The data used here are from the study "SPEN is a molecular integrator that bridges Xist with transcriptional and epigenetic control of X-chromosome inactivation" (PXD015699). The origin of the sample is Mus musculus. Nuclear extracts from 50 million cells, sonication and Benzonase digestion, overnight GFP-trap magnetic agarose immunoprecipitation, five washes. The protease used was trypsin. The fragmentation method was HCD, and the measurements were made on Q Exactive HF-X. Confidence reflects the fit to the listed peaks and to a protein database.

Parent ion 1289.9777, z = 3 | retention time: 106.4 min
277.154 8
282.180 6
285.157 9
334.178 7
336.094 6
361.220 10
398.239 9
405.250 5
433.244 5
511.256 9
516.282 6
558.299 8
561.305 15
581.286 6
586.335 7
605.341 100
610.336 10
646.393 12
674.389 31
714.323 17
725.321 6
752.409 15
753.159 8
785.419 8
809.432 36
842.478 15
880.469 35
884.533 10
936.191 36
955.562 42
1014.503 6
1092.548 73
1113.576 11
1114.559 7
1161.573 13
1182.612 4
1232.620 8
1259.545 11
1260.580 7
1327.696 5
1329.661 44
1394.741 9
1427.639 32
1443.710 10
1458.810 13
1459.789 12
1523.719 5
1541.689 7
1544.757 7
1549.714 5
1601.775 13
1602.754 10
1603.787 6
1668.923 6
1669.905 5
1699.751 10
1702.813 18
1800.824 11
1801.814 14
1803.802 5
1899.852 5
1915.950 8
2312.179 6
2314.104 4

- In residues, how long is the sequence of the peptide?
  36 residues.

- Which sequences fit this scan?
  YLGVQLPLAPATSFPLWNVTGTNPAS(ph)PDAGFPFVSR (prob. 99%)

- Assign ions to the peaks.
  b2 277.154; int. PLA 282.180; int. GVQ 285.157; b3 334.178; int. PAS(ph) 336.094; y3 361.220; int. LGVQ 398.239; a4 405.250; b4 433.244; b5 561.305; y11-H3PO4²⁺ 581.286; y5 605.341; int. PLWNV 610.336; a6 646.393; b6 674.389; y13²⁺ 714.323; y6 752.409; y7 809.432; y8 880.469; b8 884.533; b9 955.562; y10 1092.548; y11-H3PO4 1161.573; y11 1259.545; y13-H3PO4 1329.661; y13 1427.639; y14-H3PO4 1443.710; b14 1458.810; y14 1541.689; y15-H3PO4 1544.757; y16-H3PO4 1601.775; y16 1699.751; y17-H3PO4 1702.813; y18 1899.852